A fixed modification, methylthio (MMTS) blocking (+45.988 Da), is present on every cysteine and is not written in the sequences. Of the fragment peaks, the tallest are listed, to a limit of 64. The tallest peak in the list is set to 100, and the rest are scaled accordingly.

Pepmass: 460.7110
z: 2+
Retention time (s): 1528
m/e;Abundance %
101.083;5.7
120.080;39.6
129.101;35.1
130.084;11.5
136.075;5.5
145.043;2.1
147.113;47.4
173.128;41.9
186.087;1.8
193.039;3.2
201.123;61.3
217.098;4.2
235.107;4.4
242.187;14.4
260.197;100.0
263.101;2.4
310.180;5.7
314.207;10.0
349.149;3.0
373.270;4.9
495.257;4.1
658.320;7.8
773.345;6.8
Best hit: FDYGQYK
Probability: 0.99
PTMs: none
Monoisotopic mass: 919.4076 Da
Precursor mass error: -0.1 ppm
Explained intensity: 41%
Cleavages seen: 5 of 6
Observed mass: 919.407 Da
Stretches of unproven order: G4-Q5
Marked peaks:
120.080,imm. F
129.101,y1-H2O
130.084,y1-NH3
136.075,imm. Y
147.113,y1
235.107,a2
263.101,b2
310.180,y2
349.149,internal YGQ
495.257,y4
658.320,y5
773.345,y6

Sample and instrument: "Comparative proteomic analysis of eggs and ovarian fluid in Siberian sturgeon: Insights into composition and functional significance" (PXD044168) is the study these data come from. This one is from Acipenser baerii. Protein digestion was performed with trypsin. Data acquired on Orbitrap Exploris 480.